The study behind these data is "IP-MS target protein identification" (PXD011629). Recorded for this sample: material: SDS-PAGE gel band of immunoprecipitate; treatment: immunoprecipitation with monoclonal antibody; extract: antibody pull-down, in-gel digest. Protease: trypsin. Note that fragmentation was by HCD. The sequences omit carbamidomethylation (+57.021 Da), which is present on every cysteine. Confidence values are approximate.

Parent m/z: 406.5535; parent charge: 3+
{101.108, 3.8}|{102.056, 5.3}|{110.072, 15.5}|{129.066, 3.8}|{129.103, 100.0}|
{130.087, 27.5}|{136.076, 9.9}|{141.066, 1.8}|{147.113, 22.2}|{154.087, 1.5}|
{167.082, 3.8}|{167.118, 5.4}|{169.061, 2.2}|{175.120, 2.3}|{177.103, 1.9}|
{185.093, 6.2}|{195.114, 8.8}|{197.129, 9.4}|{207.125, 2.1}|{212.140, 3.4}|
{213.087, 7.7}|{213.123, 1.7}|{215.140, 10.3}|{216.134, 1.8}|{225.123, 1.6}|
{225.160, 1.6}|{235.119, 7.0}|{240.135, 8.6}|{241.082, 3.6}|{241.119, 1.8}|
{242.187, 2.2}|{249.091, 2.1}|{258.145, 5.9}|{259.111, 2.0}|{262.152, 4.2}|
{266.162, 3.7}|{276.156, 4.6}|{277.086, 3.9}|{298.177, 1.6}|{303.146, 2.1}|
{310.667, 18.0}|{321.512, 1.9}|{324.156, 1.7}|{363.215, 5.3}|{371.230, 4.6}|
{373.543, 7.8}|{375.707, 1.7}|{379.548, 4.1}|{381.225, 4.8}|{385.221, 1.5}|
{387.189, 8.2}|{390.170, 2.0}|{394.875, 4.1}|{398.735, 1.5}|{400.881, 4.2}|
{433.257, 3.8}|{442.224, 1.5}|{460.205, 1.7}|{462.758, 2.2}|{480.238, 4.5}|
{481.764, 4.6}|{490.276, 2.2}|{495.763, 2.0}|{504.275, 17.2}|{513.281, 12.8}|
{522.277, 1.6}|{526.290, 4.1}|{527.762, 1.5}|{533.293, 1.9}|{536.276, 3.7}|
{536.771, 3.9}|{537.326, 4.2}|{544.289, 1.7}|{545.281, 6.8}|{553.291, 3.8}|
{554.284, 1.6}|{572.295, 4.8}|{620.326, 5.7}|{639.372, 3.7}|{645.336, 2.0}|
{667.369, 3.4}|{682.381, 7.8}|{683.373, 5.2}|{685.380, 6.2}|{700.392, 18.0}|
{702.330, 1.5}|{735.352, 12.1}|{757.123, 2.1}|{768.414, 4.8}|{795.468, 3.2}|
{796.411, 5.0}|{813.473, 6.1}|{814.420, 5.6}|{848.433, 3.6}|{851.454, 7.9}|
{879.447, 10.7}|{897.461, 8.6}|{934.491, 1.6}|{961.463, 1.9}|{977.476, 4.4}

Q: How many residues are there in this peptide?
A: 9 residues.

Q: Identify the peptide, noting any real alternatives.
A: KM(ox)EIYRPHK
Confidence: 0.95

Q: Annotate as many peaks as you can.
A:
147.113 y1 +K
381.225 y3 +PH
537.326 y4 +R
700.392 y5 +Y
813.473 y6 +I
545.281 y8++ +M(ox)E
934.491 b7
536.276 b8++ +H
129.103 y1-H2O
130.087 y1-NH3
266.162 y2-H2O
363.215 y3-H2O
462.758 y7-H2O++
513.281 y8-CH4SO++
536.771 y8-NH3++
212.140 b2-CH4SO
259.111 b2-NH3
527.762 b8-NH3++
101.108 a1
385.221 p-CH4SO+++
400.881 p-NH3+++
390.170 internal-M(ox)EI
433.257 internal-IYR
554.284 internal-YRPH
102.056 imm. E
110.072 imm. H
136.076 imm. Y